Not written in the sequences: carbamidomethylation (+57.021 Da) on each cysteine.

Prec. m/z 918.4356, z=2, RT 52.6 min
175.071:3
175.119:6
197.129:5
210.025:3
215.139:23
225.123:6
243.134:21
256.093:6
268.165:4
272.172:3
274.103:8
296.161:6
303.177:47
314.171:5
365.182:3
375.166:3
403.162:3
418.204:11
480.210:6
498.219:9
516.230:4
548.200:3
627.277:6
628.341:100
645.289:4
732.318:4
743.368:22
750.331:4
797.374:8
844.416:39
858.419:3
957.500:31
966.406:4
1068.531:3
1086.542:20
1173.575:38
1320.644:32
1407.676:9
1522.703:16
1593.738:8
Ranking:
* ELAN(deam)SFSELTDPIDQR	0.99
Calculated mass: 1834.8585 Da | Backbone bonds with an ion: 13 of 15 | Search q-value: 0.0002 | Organism: Synechocystis sp. | Observed mass: 1834.857 Da | Order not shown by the fragments: E1-L2, P12-I13
Peak labels:
628.341 y5
303.177 y2
844.416 y7
1173.575 y10
1320.644 y11
957.500 y8
215.139 a2
743.368 y6
243.134 b2
1086.542 y9
1522.703 y13
418.204 y3
1407.676 y12
498.219 b5-H2O
1593.738 y14
274.103 int AN(deam)S
797.374 y14^2+
175.119 y1
256.093 int AN(deam)S-H2O
296.161 b3-H2O
225.123 b2-H2O
314.171 b3
750.331 b7
516.230 b5
645.289 b6-H2O
732.318 b7-H2O
1068.531 y9-H2O

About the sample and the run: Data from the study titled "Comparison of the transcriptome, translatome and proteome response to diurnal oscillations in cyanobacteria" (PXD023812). The biological material was derived from Synechocystis sp. PCC 6803 substr. GT-I. Bead-beating lysis in 8 M urea/TEAB, DTT/CAA reduction-alkylation, Lys-C then trypsin digestion, C18 Sep-Pak cleanup; nanoLC on 50 cm C18 column, 90 min gradient, Q Exactive HF data-dependent Top 8 acquisition. Sample details: strain: PCC 6803 substrain GT-I; material: cells; medium: BG-11; setting: turbidostat photobioreactor, artificial day-night light regime, 7% CO2. Proteins were digested with trypsin. Measured on Q Exactive HF (HCD).